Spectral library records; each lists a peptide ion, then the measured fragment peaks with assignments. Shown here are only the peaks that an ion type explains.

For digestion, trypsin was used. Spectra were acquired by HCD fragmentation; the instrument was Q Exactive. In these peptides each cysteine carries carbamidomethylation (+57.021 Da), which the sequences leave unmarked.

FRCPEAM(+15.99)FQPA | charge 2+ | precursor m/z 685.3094
101.072 (6.2) Imm-Q
102.056 (3.8) Imm-E
120.082 (19.5) Imm-F
173.093 (3.6) internal EA-CO
187.109 (100.0) y(2)
199.109 (2.5) internal PE-CO
201.088 (3.1) internal EA
209.093 (3.9) internal PE-H2O
226.119 (2.6) internal QP
227.104 (2.8) internal PE
276.136 (6.8) internal FQ
287.152 (2.8) b(2)-NH3
297.158 (3.0) y(3)-H2O
298.141 (4.8) y(3)-NH3
304.179 (3.7) b(2)
454.694 (21.1) b(7)^2
464.209 (3.5) b(3)
528.229 (7.8) b(8)^2
592.255 (5.1) b(9)^2
690.306 (5.3) b(5)
761.342 (8.1) b(6)
908.381 (22.1) b(7)
1027.451 (3.0) a(8)
1055.452 (9.0) b(8)
1119.511 (12.1) b(9)-CH4SO
1155.517 (10.5) a(9)
1183.509 (37.9) b(9)
Est. probability: 0.99

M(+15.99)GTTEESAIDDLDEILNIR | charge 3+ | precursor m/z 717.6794
159.077 (5.9) internal GT
175.120 (21.8) y(1)
185.129 (5.9) internal AI
201.125 (12.2) internal ID-CO
205.065 (5.5) b(2)
217.083 (4.0) internal ES
228.136 (4.5) internal LN
229.119 (23.7) internal ID
231.062 (5.3) internal DD
245.078 (12.8) internal DE
288.204 (17.3) y(2)
344.147 (23.4) internal IDD
358.162 (5.8) internal LDE
402.248 (42.5) y(3)
459.174 (9.3) internal DDLD
515.333 (79.6) y(4)
628.417 (45.0) y(5)
665.247 (10.9) b(6)
734.270 (11.6) b(7)-H2O
739.451 (7.0) y(6)-H2O
752.284 (6.9) b(7)
757.459 (38.5) y(6)
805.307 (34.2) b(8)-H2O
823.317 (31.2) b(8)
872.487 (100.0) y(7)
918.391 (10.6) b(9)-H2O
936.402 (11.9) b(9)
985.574 (9.6) y(8)
1051.432 (5.3) b(10)
1100.602 (15.3) y(9)
1148.454 (5.4) b(11)-H2O
1166.458 (24.2) b(11)
1215.629 (25.7) y(10)
1505.599 (4.5) b(14)-H2O
1523.627 (9.2) b(14)
Est. probability: 0.99

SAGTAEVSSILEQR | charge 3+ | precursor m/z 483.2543
102.056 (7.9) Imm-E
129.067 (3.7) internal AG
131.082 (32.9) a(2)
159.077 (23.5) b(2)
173.129 (9.1) internal SI-CO
175.120 (11.3) y(1)
183.114 (7.8) internal SI-H2O
201.088 (7.3) internal AE
201.124 (100.0) internal SI
211.109 (4.1) internal EV-H2O
229.120 (22.2) internal EV
273.158 (5.7) y(4)^2
286.153 (4.2) y(2)-NH3
303.179 (27.6) y(2)
359.159 (4.8) internal GTAE
370.175 (5.7) b(5)-H2O
388.185 (5.2) b(5)
432.223 (36.5) y(3)
499.217 (15.5) b(6)-H2O
517.229 (9.9) b(6)
545.307 (85.1) y(4)
598.287 (6.3) b(7)-H2O
616.297 (7.5) b(7)
658.393 (12.8) y(5)
685.317 (5.3) b(8)-H2O
745.424 (28.1) y(6)
772.351 (5.3) b(9)-H2O
832.457 (31.8) y(7)
931.524 (4.6) y(8)
Est. probability: 0.99

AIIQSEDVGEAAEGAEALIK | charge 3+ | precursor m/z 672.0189
147.114 (22.0) y(1)
157.134 (9.0) a(2)
185.129 (8.9) b(2)
258.110 (14.3) internal GEA
260.199 (15.0) y(2)
272.126 (8.9) internal DVG
314.172 (22.6) internal EAL
329.148 (11.1) internal GEAA
345.143 (7.1) internal QSE
373.284 (8.4) y(3)
409.247 (9.7) b(4)-NH3
427.258 (14.8) internal EALI
444.321 (11.5) y(4)
460.170 (11.5) internal QSED
573.364 (12.2) y(5)
644.402 (17.4) y(6)
701.423 (100.0) y(7)
812.456 (8.7) y(8)-H2O
830.469 (48.1) y(8)
901.508 (42.1) y(9)
972.544 (6.6) y(10)
1042.510 (14.5) b(10)
1113.545 (6.9) b(11)
Est. probability: 0.95

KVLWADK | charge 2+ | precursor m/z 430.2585
72.082 (20.7) Imm-V
84.082 (100.0) Imm-K-NH3
86.098 (64.2) Imm-L/I
88.040 (7.8) Imm-D
101.108 (7.9) a(1)
129.103 (97.8) y(1)-H2O
130.087 (14.1) y(1)-NH3
147.114 (32.6) y(1)
159.093 (5.1) Imm-W
210.161 (3.3) b(2)-H2O
211.145 (9.4) b(2)-NH3
228.172 (4.8) b(2)
262.141 (8.6) y(2)
324.229 (3.7) b(3)-NH3
333.179 (11.3) y(3)
421.744 (41.1) prec-NH3^2
486.236 (3.4) internal LWAD
519.258 (13.9) y(4)
632.344 (44.9) y(5)
731.410 (16.5) y(6)
Est. probability: 0.99